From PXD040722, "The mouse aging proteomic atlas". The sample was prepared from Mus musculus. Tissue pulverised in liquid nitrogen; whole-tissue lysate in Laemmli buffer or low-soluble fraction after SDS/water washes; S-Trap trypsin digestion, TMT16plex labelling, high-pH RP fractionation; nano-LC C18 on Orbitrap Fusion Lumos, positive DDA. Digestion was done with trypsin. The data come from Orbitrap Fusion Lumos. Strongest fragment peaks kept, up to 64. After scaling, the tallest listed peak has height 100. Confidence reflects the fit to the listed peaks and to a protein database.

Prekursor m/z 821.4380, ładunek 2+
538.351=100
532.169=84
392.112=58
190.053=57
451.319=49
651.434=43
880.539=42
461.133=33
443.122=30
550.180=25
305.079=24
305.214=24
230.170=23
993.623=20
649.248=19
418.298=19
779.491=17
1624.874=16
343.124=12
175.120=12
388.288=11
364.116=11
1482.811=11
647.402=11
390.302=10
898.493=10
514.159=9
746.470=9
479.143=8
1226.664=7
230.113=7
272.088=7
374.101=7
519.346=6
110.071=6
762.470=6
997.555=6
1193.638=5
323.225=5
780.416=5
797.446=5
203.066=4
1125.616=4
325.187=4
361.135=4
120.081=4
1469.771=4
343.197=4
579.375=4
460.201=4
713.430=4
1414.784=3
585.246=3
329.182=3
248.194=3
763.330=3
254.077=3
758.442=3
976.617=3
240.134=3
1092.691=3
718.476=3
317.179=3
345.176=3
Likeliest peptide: (ac)-M(ox)DSSAVITQISK(tmtpro) 0.99
Precursor mass error: -0.1 ppm
Share of listed intensity explained: 70%
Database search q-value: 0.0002
Observed mass: 1640.861 Da
Residues the ladder does not order: none
Labelled peaks: b1 = 190.05; DS internal = 203.07; TQ internal = 230.11; b2 = 305.08; whole tag = 305.21; ITQ-H2O internal = 325.19; QIS internal = 329.18; ITQ internal = 343.20; SSAV internal = 345.18; DSSA internal = 361.14; a3 = 364.12; b3-H2O = 374.10; b3 = 392.11; y1 = 451.32; b4-H2O = 461.13; b4 = 479.14; b5-H2O = 532.17; y2 = 538.35; b5 = 550.18; b6-CH4SO = 585.25; b6 = 649.25; y3 = 651.43; y4-NH3 = 762.47; y4 = 779.49; y5 = 880.54; y6 = 993.62; y7 = 1092.69